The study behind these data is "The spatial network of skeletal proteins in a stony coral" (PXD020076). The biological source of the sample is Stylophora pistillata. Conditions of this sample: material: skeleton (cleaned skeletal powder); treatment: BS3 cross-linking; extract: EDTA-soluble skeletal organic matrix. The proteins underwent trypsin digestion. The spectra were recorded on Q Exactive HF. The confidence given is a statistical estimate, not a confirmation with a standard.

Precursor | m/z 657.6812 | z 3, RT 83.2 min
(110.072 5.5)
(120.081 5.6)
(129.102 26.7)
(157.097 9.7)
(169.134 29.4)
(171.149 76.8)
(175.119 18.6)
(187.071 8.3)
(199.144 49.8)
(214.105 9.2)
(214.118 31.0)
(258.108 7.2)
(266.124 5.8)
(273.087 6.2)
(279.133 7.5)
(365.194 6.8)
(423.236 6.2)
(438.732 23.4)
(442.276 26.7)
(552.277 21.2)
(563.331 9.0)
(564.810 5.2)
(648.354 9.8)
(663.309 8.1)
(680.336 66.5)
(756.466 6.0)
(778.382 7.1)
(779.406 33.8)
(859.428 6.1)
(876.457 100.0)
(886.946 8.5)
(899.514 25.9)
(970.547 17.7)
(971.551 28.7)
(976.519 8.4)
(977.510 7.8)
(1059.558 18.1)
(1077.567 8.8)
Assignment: VVVGAHSLSGSTPVQETFR, probability 99%
Modifications: none; Molecular formula: C86H139N25O28; Explained intensity: 69%; Cleavages seen: 9 of 18; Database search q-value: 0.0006; Source protein: Transmembrane protease serine 9 (TMPRSS9, A0A2B4SA38); Position in protein: 412-430; Organism: Stylophora pistillata; Measured neutral mass: 1970.022 Da; Termini: one end was not made by the enzyme; Order taken from the database: V3-H6, S7-S11, T17-F18
Peak assignments: 110.07 = imm H, 120.08 = imm F, 129.10 = internal VG-CO, 157.10 = internal VG, 171.15 = a2, 175.12 = y1, 199.14 = b2, 258.11 = internal QE, 266.12 = internal GAH, 365.19 = internal VGAH, 423.24 = y3, 438.73 = y7++, 552.28 = y4, 563.33 = b6, 663.31 = y5-NH3, 680.34 = y5, 779.41 = y6, 859.43 = y7-NH3, 876.46 = y7, 886.95 = y17++, 976.52 = b11-H2O, 977.51 = y8, 1077.57 = b12-H2O